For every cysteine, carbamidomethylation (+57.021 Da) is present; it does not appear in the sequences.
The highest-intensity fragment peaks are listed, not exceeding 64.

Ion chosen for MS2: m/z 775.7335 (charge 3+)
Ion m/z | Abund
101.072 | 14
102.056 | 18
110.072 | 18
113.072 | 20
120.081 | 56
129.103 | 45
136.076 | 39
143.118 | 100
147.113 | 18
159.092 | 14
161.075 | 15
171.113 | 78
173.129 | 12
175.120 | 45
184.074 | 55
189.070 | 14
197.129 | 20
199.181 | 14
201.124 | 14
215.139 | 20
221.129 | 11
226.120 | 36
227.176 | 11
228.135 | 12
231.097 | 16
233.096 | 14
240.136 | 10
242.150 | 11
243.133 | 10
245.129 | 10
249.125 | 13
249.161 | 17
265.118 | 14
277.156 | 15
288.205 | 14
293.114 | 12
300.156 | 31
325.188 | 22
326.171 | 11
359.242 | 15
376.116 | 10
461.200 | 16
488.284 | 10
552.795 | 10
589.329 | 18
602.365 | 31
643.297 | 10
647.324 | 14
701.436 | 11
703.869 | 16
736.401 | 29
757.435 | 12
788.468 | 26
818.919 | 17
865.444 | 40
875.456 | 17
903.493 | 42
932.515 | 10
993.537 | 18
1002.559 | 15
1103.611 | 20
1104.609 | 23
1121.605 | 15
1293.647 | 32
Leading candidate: GLEYLLTEIGDQKEFTEALR
Confidence in the match: 0.99
Molecular formula: C104H165N25O35; Monoisotopic mass: 2324.1900 Da; Precursor error: -4.9 ppm; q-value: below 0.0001; Species: Neurospora crassa; Observed mass: 2324.179 Da; Stretches of unproven order: G1-L2, Y4-L5, T7-E8, G10-D11
What each peak is: immonium Q = 101.07; immonium E = 102.06; immonium F = 120.08; immonium Y = 136.08; a2 = 143.12; b2 = 171.11; y1 = 175.12; int. LT-H2O = 197.13; int. LL-CO = 199.18; int. LT = 215.14; int. FT-CO = 221.13; int. LL = 227.18; int. TE = 231.10; int. LE = 243.13; int. FT = 249.13; int. YL-CO = 249.16; int. EY-CO = 265.12; int. YL = 277.16; y2 = 288.21; int. EY = 293.11; b3 = 300.16; y3 = 359.24; y4 = 488.28; y9-NH3^2 = 552.80; y5 = 589.33; y11^2 = 647.32; y12^2 = 703.87; y6 = 736.40; y14^2 = 818.92; y7 = 865.44; y15^2 = 875.46; y8 = 993.54; y9 = 1121.61; y11 = 1293.65

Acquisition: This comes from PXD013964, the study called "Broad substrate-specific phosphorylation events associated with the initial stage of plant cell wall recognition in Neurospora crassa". The sample derives from Neurospora crassa. Conditions of this sample: strain: FGSC 2489; genotype: wild type; medium: Vogel's salts, pre-grown on 2% sucrose; treatment: D-xylose; dose: 2 mM; time: 2 minute. Protein digestion was performed with trypsin. Source instrument: Q Exactive.